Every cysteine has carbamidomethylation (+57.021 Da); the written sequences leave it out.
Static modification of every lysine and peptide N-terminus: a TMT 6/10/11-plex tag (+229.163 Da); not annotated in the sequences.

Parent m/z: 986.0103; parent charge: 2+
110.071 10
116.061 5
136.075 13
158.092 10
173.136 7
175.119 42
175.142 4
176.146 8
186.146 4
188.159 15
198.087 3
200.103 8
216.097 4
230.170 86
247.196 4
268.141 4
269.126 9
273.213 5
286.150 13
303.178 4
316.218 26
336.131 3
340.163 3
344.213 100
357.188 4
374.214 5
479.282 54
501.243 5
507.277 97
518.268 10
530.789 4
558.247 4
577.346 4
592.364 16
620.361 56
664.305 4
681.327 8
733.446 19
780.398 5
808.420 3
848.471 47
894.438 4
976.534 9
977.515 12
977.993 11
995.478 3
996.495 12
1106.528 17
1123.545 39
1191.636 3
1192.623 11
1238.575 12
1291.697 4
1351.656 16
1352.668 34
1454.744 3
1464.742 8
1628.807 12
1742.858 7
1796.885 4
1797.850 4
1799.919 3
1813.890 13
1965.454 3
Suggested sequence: NYILDQTNVYGSAQR, very strong, 99%
Modified residues: only the fixed ones
Molecular formula: C83[13C]4H136N23[15N]O28
Error: +0.0 ppm
Share of listed intensity explained: 77%
Protein's organism: Homo sapiens
Identified fragments: [(175.12, "y1"), (303.18, "y2"), (374.21, "y3"), (518.27, "y5"), (681.33, "y6"), (780.40, "y7"), (894.44, "y8"), (995.48, "y9"), (1123.55, "y10"), (1238.58, "y11"), (1351.66, "y12"), (1464.74, "y13"), (344.21, "b1"), (507.28, "b2"), (620.36, "b3"), (733.45, "b4"), (848.47, "b5"), (976.53, "b6"), (1796.89, "b14"), (158.09, "y1-17"), (286.15, "y2-17"), (357.19, "y3-17"), (501.24, "y5-17"), (664.31, "y6-17"), (1106.53, "y10-17"), (316.22, "a1"), (479.28, "a2"), (592.36, "a3"), (198.09, "int(TN-18)"), (200.10, "int(AQ)"), (216.10, "int(TN)"), (136.08, "imm. Y"), (230.17, "tag ion")]

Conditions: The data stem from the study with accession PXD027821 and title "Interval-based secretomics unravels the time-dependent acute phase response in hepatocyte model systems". The sample analysed here came from Homo sapiens. The sample: material: secretome (cell culture supernatant). Enzyme: trypsin. Recorded on Q Exactive.